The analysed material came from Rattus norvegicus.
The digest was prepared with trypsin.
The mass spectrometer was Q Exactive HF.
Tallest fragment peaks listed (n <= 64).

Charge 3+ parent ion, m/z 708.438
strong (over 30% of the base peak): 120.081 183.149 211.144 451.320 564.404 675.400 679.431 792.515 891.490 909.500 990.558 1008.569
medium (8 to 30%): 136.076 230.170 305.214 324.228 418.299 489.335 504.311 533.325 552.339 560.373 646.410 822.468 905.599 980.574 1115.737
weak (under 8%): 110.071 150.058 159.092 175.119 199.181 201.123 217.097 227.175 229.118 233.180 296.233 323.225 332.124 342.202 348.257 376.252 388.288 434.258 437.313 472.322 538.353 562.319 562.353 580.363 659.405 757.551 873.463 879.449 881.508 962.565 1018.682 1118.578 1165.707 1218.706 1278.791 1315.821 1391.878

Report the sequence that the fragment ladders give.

Given a precursor m/z of 708.438 and a charge of 3+, the neutral mass equals 2122.292 Da.

The y series goes from the C-terminus, and its starting value is water plus a proton (19.018):
y1 451.320: +432.302 = K(+304.21)
y2 564.404: +113.084 = L/I
y3 679.431: +115.027 = D
y4 792.515: +113.084 = L/I
y5 905.599: +113.084 = L/I
y6 1018.682: +113.083 = L/I
y7 1115.737: +97.055 = P
Delta (MH+ - last y): 1007.56 = a gap (residues unknown)

b ions in order from the N-terminus, measured from a proton (1.007):
b1 418.299: +417.292 = L/I with the terminal +304.21
b2 489.335: +71.036 = A
b3 560.373: +71.038 = A
b4 675.400: +115.027 = D
b5 822.468: +147.068 = F
b6 909.500: +87.032 = S
b7 1008.569: +99.069 = V
b9 1218.706: +210.137 = perhaps L/I + P (order unknown)

Peptide: [TMTpro]-LAADFSVPLIIDIK[TMTpro] | calculated mass: 2122.290 Da. The mass differences alone cannot distinguish L from I.

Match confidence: 99%
Matched peaks:
451.320  y1
564.404  y2
679.431  y3
792.515  y4
905.599  y5
1018.682  y6
1115.737  y7
418.299  b1
489.335  b2
560.373  b3
675.400  b4
822.468  b5
909.500  b6
1008.569  b7
1218.706  b9
891.490  b6-H2O
990.558  b7-H2O
881.508  a6
980.574  a7
183.149  internal PL-CO
199.181  internal LI-CO
201.123  internal ID-CO
211.144  internal PL
227.175  internal LI
229.118  internal ID
324.228  internal PLI
342.202  internal IID
437.313  internal PLII
552.339  internal PLIID
120.081  imm F
305.214  tag ion